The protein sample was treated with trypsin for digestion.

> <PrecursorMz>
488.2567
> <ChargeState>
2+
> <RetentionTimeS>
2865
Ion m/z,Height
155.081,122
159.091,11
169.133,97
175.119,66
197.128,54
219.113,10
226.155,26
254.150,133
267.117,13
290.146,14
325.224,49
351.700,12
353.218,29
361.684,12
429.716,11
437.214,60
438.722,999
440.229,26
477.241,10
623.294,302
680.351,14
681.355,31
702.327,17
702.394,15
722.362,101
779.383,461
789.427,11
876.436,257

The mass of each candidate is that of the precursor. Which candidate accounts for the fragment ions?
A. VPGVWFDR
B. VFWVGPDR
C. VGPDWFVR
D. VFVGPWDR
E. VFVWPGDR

A; VPGVWFDR. Count the b and y ions that match: 12 for A, 4 for B, 7 for C, 4 for D and 4 for E.

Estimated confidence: 0.99
Matched peaks:
155.08: PG internal
159.09: imm W
169.13: a2
175.12: y1
197.13: b2
226.16: a3
254.15: b3
290.15: y2
325.22: a4
353.22: b4
361.68: y5++
429.72: y7-H2O++
437.21: y3
438.72: y7++
440.23: PGVW internal
623.29: y4
702.33: PGVWFD internal
722.36: y5
779.38: y6
876.44: y7